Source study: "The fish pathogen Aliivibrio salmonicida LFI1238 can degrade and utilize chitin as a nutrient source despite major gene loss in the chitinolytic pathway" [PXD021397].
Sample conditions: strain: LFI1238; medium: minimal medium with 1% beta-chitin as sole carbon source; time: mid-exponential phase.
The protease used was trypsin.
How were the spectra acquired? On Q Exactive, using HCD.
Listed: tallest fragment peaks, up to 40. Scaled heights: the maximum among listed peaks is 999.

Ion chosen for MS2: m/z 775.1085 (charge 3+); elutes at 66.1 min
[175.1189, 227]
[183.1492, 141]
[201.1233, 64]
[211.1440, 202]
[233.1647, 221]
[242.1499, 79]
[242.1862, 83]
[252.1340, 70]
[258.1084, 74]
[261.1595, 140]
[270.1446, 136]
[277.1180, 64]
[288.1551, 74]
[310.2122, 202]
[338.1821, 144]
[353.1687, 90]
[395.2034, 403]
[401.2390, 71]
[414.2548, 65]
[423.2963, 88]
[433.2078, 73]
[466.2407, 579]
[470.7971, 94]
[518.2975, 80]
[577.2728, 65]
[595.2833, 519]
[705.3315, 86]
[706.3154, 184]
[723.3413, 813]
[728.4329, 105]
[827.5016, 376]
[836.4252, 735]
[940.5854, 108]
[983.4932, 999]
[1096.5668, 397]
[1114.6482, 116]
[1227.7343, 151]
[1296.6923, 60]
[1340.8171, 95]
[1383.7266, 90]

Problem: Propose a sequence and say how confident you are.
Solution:
1. LKFEPLVISSLLFLQEAGYR (99%)

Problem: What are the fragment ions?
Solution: y1+ (175.1189), y2+ (338.1821), y3+ (395.2034), y4+ (466.2407), y5+ (595.2833), y6+ (723.3413), y7+ (836.4252), y8+ (983.4932), y11+ (1296.6923), y12+ (1383.7266), b2+ (242.1862), b4+ (518.2975), b6+ (728.4329), b7+ (827.5016), b7++ (414.2548), b8+ (940.5854), b8++ (470.7971), b10+ (1114.6482), b11+ (1227.7343), b12+ (1340.8171), y5-H2O+ (577.2728), y6-H2O+ (705.3315), y6-NH3+ (706.3154), y6-H2O++ (353.1687), PL-CO internal (183.1492), IS internal (201.1233), PL internal (211.1440), LF-CO internal (233.1647), LQ internal (242.1499), QE internal (258.1084), LF internal (261.1595), ISS-H2O internal (270.1446), FE internal (277.1180), ISS internal (288.1551), PLV internal (310.2122), ISSL internal (401.2390), PLVI internal (423.2963)

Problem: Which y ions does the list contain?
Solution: y1, y2, y3, y4, y5, y6, y7, y8, y11 and y12.

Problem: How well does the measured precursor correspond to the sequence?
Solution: The theoretical value, m/z 775.1069, yields a relative error of +2.1 ppm.